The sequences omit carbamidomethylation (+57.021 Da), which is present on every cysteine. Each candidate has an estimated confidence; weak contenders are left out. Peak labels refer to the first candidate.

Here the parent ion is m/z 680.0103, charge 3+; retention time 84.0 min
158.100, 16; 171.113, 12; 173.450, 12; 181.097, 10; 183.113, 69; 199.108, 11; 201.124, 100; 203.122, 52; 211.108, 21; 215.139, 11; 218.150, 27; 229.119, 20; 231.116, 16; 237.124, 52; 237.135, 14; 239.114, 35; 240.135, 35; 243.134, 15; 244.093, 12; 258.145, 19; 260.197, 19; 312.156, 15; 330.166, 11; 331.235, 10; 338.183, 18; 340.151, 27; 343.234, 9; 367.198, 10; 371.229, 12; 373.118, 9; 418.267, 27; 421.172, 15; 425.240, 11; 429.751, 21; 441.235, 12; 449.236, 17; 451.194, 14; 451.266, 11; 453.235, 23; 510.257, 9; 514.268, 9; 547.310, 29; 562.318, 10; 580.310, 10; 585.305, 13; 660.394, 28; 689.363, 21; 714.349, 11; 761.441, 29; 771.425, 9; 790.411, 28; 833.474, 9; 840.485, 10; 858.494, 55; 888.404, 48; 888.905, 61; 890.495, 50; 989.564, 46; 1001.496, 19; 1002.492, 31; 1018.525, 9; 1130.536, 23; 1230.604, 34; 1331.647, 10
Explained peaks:
| m/z | ion |
|---|---|
| 218.150 | y2 +AK |
| 331.235 | y3 +L |
| 418.267 | y4 +S |
| 547.310 | y5 +E |
| 660.394 | y6 +I |
| 761.441 | y7 +T |
| 858.494 | y8 +P |
| 429.751 | y8++ |
| 1018.525 | y9 +C |
| 1230.604 | y11 +PD |
| 1331.647 | y12 +T |
| 229.119 | b2 +EV |
| 840.485 | y8-H2O |
| 1001.496 | y9-NH3 |
| 211.108 | b2-H2O |
| 340.151 | b3-H2O |
| 689.363 | b6-H2O |
| 790.411 | b7-H2O |
| 1002.492 | b9-H2O |
| 201.124 | a2 |
| 330.166 | a3 |
| 171.113 | int(TP-CO) |
| 181.097 | int(TP-H2O) |
| 199.108 | int(TP) |
| 215.139 | int(TI) |
| 237.135 | int(VH) |
| 239.114 | int(HT) |
| 243.134 | int(EL) |
| 338.183 | int(VHT) |
| 373.118 | int(PDC) |
| 441.235 | int(PTIE) |
| 451.194 | int(HTPD) |
| 451.266 | int(LVHT) |
Potential peptides:
1. EVELVHTPDCPTIESLAK | 0.99
Molecular formula: C88H144N22O31S | Monoisotopic mass: 2037.0089 Da | Intensity explained: 50% | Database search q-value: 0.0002 | Neutral mass: 2037.009 Da | Order not fixed by the main ion series: E1-V2, E3-H6, P8-D9, A17-K18

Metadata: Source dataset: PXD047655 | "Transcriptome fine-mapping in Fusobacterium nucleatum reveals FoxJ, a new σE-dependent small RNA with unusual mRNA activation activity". Organism: Fusobacterium nucleatum subsp. nucleatum ATCC 23726. Digestion of the proteins employed trypsin. Fragmentation was carried out by HCD, with Orbitrap Fusion as the instrument.